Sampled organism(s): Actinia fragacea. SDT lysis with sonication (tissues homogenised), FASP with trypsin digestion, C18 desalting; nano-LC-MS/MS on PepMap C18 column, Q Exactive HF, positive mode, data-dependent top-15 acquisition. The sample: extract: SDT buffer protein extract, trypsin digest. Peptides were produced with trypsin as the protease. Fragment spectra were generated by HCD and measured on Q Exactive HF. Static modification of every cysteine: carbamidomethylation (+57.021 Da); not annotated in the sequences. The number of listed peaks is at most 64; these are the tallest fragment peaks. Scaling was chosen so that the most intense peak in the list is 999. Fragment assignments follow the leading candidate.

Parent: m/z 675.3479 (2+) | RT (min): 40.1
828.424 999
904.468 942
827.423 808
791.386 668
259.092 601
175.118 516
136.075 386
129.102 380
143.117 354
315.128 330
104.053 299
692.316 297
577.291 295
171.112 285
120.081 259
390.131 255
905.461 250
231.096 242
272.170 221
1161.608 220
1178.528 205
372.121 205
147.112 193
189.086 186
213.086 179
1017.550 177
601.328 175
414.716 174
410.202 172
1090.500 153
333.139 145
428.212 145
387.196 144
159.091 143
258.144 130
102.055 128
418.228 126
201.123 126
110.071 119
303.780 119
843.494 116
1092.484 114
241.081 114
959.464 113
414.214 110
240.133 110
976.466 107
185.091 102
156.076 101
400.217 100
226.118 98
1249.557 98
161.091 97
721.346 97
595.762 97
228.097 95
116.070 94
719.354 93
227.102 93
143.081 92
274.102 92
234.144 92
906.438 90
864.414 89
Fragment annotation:
| m/z | ion |
|---|---|
| 175.118 | y1 |
| 577.291 | y5 |
| 692.316 | y6 |
| 791.386 | y7 |
| 904.468 | y8 |
| 1017.550 | y9 |
| 1161.608 | y11 |
| 189.086 | b2 |
| 333.139 | b4 |
| 228.097 | b3-H2O |
| 315.128 | b4-H2O |
| 428.212 | b5-H2O |
| 161.091 | a2 |
| 240.133 | int GSI-H2O |
| 258.144 | int GSI |
Match: STGSIIVDSSLDR - near certain
Formula: C55H96N16O23
Mass error: -1.6 ppm
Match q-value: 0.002
Neutral mass: 1348.681 Da
Order taken from the database: S1-T2, G3-S4, S9-D12